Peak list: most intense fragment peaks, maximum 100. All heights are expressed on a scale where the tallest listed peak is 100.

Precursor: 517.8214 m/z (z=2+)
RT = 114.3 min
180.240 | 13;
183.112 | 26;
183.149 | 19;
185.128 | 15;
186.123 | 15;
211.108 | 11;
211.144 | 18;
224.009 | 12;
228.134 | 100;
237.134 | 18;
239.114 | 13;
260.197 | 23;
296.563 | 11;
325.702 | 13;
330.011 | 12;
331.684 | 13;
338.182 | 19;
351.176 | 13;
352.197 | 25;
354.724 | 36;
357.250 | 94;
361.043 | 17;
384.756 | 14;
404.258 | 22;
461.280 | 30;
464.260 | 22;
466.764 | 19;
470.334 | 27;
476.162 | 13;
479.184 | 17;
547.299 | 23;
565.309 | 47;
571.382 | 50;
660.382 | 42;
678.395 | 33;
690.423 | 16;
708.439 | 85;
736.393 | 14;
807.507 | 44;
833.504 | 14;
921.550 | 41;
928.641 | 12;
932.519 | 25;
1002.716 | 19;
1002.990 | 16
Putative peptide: INVHTLPLK, probability 99%
Modifications: none | Theoretical neutral mass: 1033.6284 Da | Precursor mass error: -0.2 ppm | Explained intensity: 74% | From protein: Large ribosomal subunit protein bL25 (rplY, Q8KCQ1) | Organism: Chlorobaculum tepidum | Peptide ends: one end was not made by the enzyme
Peak assignments: [(260.20, "y2"), (357.25, "y3"), (470.33, "y4"), (571.38, "y5"), (708.44, "y6"), (354.72, "y6^2"), (807.51, "y7"), (404.26, "y7^2"), (921.55, "y8"), (461.28, "y8^2"), (228.13, "b2"), (464.26, "b4"), (565.31, "b5"), (678.40, "b6"), (690.42, "y6-H2O"), (211.11, "b2-NH3"), (547.30, "b5-H2O"), (660.38, "b6-H2O"), (183.15, "int LP-CO"), (211.14, "int LP"), (237.13, "int VH"), (239.11, "int HT"), (338.18, "int VHT"), (351.18, "int NVH"), (352.20, "int HTL")]

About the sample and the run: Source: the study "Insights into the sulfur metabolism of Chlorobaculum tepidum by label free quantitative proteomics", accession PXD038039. The sample is from Chlorobaculum tepidum TLS. The digesting enzyme was trypsin. Fragmentation was carried out by HCD.